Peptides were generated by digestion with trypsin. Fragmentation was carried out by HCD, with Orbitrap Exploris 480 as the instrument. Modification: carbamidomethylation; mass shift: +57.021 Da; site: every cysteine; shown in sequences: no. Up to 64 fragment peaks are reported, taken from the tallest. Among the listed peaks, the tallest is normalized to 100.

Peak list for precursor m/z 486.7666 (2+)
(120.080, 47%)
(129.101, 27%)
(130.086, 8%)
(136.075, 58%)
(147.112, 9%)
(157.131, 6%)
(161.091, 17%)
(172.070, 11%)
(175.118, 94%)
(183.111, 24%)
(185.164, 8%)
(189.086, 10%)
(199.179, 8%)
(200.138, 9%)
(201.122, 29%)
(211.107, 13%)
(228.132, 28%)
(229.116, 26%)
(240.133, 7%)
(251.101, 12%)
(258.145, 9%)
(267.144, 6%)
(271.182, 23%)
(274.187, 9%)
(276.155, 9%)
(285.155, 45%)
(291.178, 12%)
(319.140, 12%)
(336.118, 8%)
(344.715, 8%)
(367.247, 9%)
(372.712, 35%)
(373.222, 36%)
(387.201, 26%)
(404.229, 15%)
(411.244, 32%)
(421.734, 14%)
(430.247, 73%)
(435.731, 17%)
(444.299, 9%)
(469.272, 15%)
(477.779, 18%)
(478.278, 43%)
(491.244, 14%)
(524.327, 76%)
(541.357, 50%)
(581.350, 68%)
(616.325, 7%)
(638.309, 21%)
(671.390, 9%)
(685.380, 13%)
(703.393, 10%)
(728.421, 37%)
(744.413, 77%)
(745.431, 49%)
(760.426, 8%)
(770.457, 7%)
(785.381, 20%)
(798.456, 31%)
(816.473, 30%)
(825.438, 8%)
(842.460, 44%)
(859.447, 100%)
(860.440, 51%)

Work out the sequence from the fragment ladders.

Neutral mass 971.519 Da (precursor m/z 486.7666, 2+).

y series, C-terminal end first, starting from the mass of water plus a proton (19.018):
y1 175.118: +156.100 = R
y2 274.187: +99.069 = V
y3 411.244: +137.057 = H
y4 524.327: +113.083 = L/I
y5 581.350: +57.023 = G
y6 744.413: +163.063 = Y
y7 859.447: +115.034 = D
Spacing between the final y ion and MH+: 113.08 = L/I

The assignment is IDYGIHVR, and calculation gives its mass as 971.519 Da. The masses do not tell L from I, so that choice is not read from the ladders.

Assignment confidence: very strong, 99%
Identified fragments:
- y_1, 175.118
- y_2, 274.187
- y_3, 411.244
- y_4, 524.327
- y_5, 581.350
- y_5(2+), 291.178
- y_6, 744.413
- y_6(2+), 372.712
- y_7, 859.447
- b_2, 229.116
- b_2-H2O, 211.107
- a_2, 201.122
- internal DYG, 336.118
- immonium Y, 136.075